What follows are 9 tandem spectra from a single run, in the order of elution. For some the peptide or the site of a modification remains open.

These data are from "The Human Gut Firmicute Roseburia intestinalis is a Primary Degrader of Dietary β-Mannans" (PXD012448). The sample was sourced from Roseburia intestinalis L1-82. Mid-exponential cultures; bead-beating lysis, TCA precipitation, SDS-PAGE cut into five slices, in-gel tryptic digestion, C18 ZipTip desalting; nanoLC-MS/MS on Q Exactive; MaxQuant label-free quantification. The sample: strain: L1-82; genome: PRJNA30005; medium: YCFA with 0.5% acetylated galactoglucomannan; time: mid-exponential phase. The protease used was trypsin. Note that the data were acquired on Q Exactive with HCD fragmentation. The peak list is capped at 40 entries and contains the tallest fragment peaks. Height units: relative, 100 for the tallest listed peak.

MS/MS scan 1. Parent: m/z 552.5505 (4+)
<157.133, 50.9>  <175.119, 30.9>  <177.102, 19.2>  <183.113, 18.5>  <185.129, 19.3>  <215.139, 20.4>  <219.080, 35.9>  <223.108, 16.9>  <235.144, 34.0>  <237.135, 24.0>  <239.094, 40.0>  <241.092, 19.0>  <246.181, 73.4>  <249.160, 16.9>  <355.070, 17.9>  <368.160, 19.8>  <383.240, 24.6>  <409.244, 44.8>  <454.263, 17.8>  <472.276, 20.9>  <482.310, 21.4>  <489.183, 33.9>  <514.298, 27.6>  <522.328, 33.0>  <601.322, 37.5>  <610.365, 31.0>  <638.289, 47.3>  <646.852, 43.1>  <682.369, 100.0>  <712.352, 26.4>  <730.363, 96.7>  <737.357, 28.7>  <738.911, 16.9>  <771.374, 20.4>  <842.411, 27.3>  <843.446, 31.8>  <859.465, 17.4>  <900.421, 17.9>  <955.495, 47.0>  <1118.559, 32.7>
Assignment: KLTEEEIASNRDNALLYVK picked at isotope +1 [90%]
Theoretical neutral mass: 2205.1641 Da; Backbone bonds with an ion: 8 of 18; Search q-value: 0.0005; Precursor neutral mass: 2206.173 Da (M+1 peak)
Peak annotations:
157.13 internal IA-CO
185.13 internal IA
215.14 internal LT
246.18 y2
409.24 y3
454.26 b4-H2O
472.28 b4
489.18 internal TEEE
522.33 y4
601.32 b5
646.85 y11 2+
682.37 y12 2+
712.35 b6-H2O
730.36 b6
738.91 y13 2+
843.45 b7

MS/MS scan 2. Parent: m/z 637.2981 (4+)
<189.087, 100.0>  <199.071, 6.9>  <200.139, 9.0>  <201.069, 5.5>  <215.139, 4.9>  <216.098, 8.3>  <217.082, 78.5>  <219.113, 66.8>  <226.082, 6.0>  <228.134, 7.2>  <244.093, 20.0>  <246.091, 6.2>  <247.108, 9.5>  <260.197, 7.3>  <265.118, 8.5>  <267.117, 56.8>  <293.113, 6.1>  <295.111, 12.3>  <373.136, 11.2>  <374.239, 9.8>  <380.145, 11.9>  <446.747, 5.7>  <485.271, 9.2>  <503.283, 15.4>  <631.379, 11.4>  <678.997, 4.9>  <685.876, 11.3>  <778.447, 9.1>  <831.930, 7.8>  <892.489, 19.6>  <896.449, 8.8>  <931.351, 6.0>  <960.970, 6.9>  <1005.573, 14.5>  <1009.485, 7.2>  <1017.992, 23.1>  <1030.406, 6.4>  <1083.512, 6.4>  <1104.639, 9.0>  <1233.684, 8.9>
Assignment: SEYMNEEYEHEVINFKENIK picked at isotope +1 [99%]
Theoretical neutral mass: 2544.1479 Da; Backbone bonds with an ion: 16 of 19; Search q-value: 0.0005; Precursor neutral mass: 2545.163 Da (M+1 peak)
Peak annotations:
189.09 a2
199.07 b2-H2O
200.14 internal IN-CO
216.10 internal NE-CO
217.08 b2
226.08 internal NE-H2O
228.13 internal IN
244.09 internal NE
246.09 internal MN
260.20 y2
265.12 internal EY-CO
267.12 internal YM-CO
293.11 internal EY
295.11 internal YM
373.14 internal NEE
374.24 y3
380.15 b3
446.75 y7 2+
485.27 y4-H2O
503.28 y4
631.38 y5
679.00 y16 3+
685.88 y11 2+
778.45 y6
831.93 y13 2+
892.49 y7
896.45 y14 2+
960.97 y15 2+
1005.57 y8
1009.49 y16-NH3 2+
1017.99 y16 2+
1083.51 y17 2+
1104.64 y9
1233.68 y10

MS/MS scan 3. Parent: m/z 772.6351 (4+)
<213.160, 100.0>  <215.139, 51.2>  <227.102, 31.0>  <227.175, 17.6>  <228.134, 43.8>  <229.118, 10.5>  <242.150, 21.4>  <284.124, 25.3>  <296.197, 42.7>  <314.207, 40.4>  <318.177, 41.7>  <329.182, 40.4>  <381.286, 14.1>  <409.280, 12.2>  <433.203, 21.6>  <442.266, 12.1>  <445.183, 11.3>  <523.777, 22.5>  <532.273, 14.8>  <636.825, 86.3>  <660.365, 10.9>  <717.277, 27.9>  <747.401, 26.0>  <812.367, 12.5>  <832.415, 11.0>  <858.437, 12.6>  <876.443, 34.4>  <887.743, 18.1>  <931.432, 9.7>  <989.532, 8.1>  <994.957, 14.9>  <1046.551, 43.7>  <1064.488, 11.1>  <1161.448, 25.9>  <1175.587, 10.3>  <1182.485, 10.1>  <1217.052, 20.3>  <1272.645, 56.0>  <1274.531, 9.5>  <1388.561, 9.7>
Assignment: VLTLNLGYSHPVEM(+15.99)EDPEGLESKVDGNK picked at isotope +1 [95%]
Theoretical neutral mass: 3085.4914 Da; Backbone bonds with an ion: 14 of 27; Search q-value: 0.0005; Precursor neutral mass: 3086.511 Da (M+1 peak)
Peak annotations:
213.16 b2
215.14 internal LT
227.10 internal PE
228.13 internal LN
229.12 internal VE
284.12 internal PEG
296.20 b3-H2O
314.21 b3
318.18 y3
329.18 internal TLN
409.28 b4-H2O
433.20 y4
442.27 internal LTLN
445.18 internal GYSH
523.78 y10 2+
532.27 y5
636.83 y12 2+
660.37 y6
717.28 internal PVEM(+15.99)ED
747.40 y7
858.44 y8-H2O
876.44 y8
989.53 y9
994.96 y18 2+
1046.55 y10
1175.59 y11
1217.05 y22 2+
1272.65 y12

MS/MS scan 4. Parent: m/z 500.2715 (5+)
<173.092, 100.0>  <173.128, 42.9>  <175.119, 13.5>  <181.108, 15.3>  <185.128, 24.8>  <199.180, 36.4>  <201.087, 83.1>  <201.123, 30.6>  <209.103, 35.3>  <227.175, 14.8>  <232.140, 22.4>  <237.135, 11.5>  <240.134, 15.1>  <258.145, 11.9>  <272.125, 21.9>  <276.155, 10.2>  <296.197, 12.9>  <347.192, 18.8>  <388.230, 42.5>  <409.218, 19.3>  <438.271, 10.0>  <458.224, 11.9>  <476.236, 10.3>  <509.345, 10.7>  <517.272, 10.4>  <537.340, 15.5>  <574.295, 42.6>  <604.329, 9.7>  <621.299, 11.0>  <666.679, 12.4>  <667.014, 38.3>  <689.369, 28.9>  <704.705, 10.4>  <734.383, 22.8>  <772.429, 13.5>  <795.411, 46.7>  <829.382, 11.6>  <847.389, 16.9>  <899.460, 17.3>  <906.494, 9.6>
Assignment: AEALISIAHPDFRDELIKEAEK picked at isotope +2 [90%]
Theoretical neutral mass: 2494.3068 Da; Backbone bonds with an ion: 10 of 21; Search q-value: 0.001; Precursor neutral mass: 2496.321 Da (M+2 peak)
Peak annotations:
173.09 a2
173.13 internal IS-CO
181.11 internal AH-CO
185.13 internal AL
199.18 internal LI-CO
201.09 b2
201.12 internal IS
209.10 internal AH
227.18 internal LI
258.15 y2-H2O
272.13 b3
276.16 y2
347.19 y3
409.22 internal SIAH
458.22 y4-H2O
476.24 y4
604.33 y5
666.68 y17 3+
667.01 y17 3+ isotope
689.37 y11 2+
795.41 y13 2+
899.46 y15 2+
906.49 b9

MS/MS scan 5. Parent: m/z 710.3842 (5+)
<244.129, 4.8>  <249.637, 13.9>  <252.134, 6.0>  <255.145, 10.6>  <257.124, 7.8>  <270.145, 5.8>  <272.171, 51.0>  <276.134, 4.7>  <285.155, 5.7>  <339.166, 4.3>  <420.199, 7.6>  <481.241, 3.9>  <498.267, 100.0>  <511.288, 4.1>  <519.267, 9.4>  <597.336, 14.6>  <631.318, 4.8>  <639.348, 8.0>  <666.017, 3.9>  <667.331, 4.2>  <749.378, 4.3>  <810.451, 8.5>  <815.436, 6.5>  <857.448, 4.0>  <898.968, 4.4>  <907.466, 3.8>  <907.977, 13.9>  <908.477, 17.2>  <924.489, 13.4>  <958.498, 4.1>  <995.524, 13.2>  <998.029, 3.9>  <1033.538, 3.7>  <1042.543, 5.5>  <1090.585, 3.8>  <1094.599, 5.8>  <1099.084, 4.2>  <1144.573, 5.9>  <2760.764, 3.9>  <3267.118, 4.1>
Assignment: ANPHVLDKLKVDYYGTPTAIQQVANVNVPEPR picked at isotope +1 [85%]
Theoretical neutral mass: 3545.8631 Da; Backbone bonds with an ion: 13 of 31; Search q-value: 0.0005; Precursor neutral mass: 3546.885 Da (M+1 peak)
Peak annotations:
244.13 internal DK
249.64 y4 2+
252.13 internal PTA-H2O
255.15 a3
257.12 internal QQ
270.15 internal PTA
272.17 y2
285.16 internal VAN
420.20 b4
481.24 y4-NH3
498.27 y4
511.29 internal PTAIQ
519.27 b5
597.34 y5
639.35 internal PTAIQQ
810.45 y7
857.45 b15 2+
898.97 b16-H2O 2+
907.47 y8-NH3
907.98 b16 2+
908.48 b16 2+ isotope
924.49 y8
995.52 y9
998.03 b18-H2O 2+
1033.54 b19-H2O 2+
1042.54 b19 2+
1094.60 y10
1099.08 b20 2+

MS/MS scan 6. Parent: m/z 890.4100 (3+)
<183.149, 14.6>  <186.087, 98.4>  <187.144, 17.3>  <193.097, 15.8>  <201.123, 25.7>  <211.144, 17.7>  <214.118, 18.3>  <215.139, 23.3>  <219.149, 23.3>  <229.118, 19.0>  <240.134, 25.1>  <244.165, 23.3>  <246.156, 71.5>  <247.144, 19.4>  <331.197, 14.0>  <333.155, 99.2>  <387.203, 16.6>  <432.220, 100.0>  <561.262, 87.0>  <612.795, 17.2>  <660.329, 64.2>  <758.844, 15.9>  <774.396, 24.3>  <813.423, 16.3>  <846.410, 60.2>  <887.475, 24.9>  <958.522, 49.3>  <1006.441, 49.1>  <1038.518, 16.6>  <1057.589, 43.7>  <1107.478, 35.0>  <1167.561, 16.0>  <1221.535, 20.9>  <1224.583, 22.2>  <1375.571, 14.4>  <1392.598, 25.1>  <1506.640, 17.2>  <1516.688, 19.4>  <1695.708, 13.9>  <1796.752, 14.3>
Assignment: GQFVGVTLATGMN(+0.98)GNNTC(+57.02)WVEGEAR [40%]; else GQFVGVTLATGMNGNNTC(+57.02)WVEGEAR picked at isotope +1 [10%]
The 1 Da shift has two readings: isotope or deamidation.
Precursor neutral mass: 2668.208 Da
Peak annotations (best match):
186.09 b2
187.14 internal TL-CO
201.12 internal VT
215.14 internal TL
219.15 internal FV-CO
229.12 internal VE
246.16 y2
247.14 internal FV
333.16 b3
432.22 b4
561.26 y5
660.33 y6
846.41 y7
1006.44 y8
1107.48 y9
1221.54 y10
1375.57 y12-NH3
1392.60 y12
1796.75 y16

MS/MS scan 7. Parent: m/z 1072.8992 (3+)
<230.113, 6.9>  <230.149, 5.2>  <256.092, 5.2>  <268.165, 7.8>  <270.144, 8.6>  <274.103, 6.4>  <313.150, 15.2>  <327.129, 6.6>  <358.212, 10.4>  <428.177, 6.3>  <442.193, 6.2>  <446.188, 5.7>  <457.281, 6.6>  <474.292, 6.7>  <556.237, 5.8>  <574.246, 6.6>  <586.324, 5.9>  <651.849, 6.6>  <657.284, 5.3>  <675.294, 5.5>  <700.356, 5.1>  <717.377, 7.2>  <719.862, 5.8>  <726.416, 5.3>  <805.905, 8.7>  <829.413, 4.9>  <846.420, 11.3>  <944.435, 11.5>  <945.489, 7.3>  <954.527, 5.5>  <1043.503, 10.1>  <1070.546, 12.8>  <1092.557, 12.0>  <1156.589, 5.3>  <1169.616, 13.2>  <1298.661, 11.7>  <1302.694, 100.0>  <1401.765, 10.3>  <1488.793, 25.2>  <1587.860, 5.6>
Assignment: GDTATGATKPAVVETGATVSVPLFVEQDDVIK picked at isotope +1 [99%]
Theoretical neutral mass: 3214.6609 Da; Backbone bonds with an ion: 17 of 31; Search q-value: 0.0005; Precursor neutral mass: 3215.676 Da (M+1 peak)
Peak annotations:
230.11 internal ATG
230.15 internal TK
256.09 b3-H2O
268.17 internal PAV
274.10 b3
327.13 b4-H2O
358.21 internal PLF
428.18 b5-H2O
446.19 b5
457.28 internal VPLF
474.29 y4
556.24 b7-H2O
574.25 b7
586.32 internal PLFVE
651.85 y11 2+
657.28 b8-H2O
675.29 b8
700.36 b15 2+
717.38 y6
719.86 b16-H2O 2+
805.91 b18-H2O 2+
846.42 y7
945.49 y8
1070.55 b12
1092.56 y9
1169.62 b13
1298.66 b14
1302.69 y11
1401.77 y12
1488.79 y13
1587.86 y14

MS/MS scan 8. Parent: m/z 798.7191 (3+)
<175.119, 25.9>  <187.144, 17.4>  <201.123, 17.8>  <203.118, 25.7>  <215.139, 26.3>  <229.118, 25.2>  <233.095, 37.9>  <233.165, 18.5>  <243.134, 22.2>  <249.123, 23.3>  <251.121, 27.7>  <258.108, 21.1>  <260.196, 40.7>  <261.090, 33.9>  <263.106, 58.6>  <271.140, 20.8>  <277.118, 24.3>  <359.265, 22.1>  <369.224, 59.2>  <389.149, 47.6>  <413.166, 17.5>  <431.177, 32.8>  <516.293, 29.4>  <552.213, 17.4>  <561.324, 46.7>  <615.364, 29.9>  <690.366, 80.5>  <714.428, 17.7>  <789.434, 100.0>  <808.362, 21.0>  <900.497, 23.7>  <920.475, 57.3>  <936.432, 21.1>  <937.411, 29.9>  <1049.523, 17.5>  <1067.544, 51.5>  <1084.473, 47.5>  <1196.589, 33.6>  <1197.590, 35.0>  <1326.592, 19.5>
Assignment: MEQYKQEFIEFMVESDVLK picked at isotope +1 [99%]
Theoretical neutral mass: 2392.1331 Da; Backbone bonds with an ion: 14 of 18; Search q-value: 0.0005; Precursor neutral mass: 2393.135 Da (M+1 peak)
Peak annotations:
201.12 internal VE-CO
215.14 internal IE-CO
229.12 internal VE
233.10 a2
243.13 internal IE
249.12 internal EF-CO
258.11 internal EQ
260.20 y2
261.09 b2
277.12 internal EF
359.27 y3
389.15 b3
431.18 internal VESD
552.21 b4
561.32 y5
690.37 y6
789.43 y7
808.36 b6
920.48 y8
937.41 b7
1049.52 y9-H2O
1067.54 y9
1084.47 b8
1196.59 y10
1197.59 y10 isotope
1326.59 b10

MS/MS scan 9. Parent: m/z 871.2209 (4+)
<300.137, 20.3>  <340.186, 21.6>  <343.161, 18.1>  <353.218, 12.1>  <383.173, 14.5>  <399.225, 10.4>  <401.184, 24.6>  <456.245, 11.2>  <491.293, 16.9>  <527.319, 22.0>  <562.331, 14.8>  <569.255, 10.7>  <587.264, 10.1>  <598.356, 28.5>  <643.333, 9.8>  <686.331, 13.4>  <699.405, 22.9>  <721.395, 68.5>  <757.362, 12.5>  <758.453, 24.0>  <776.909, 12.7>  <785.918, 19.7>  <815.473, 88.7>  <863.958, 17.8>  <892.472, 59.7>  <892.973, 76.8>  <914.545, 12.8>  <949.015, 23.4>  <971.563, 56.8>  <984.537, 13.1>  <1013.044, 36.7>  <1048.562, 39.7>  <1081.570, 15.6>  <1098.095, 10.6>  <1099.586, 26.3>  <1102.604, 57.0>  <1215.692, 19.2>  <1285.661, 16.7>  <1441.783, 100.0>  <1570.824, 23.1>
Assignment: AKELGVTPMATWVAGALGGVEPEIMGVGPVASTRK picked at isotope +2 [99%]
Theoretical neutral mass: 3478.8316 Da; Backbone bonds with an ion: 20 of 34; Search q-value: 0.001; Precursor neutral mass: 3480.854 Da (M+2 peak)
Peak annotations:
300.14 internal PMA
340.19 internal PEI
343.16 internal GGVE
353.22 internal VGPV
399.23 internal ELGV
401.18 internal TPMA
456.25 internal PVAST
491.29 y4
562.33 y5
587.26 internal PMATW
598.36 b6
643.33 b12 2+
686.33 internal PMATWV
699.41 b7
721.40 y14 2+
758.45 y7
776.91 y15-H2O 2+
785.92 y15 2+
815.47 y8
863.96 y17 2+
892.47 y18 2+
892.97 y18 2+ isotope
914.55 y9
949.02 y19 2+
971.56 y10
984.54 y20 2+
1013.04 y21 2+
1048.56 y22 2+
1081.57 b11-H2O
1098.10 y23 2+
1099.59 b11
1102.60 y11
1215.69 y12
1285.66 b12
1441.78 y14
1570.82 y15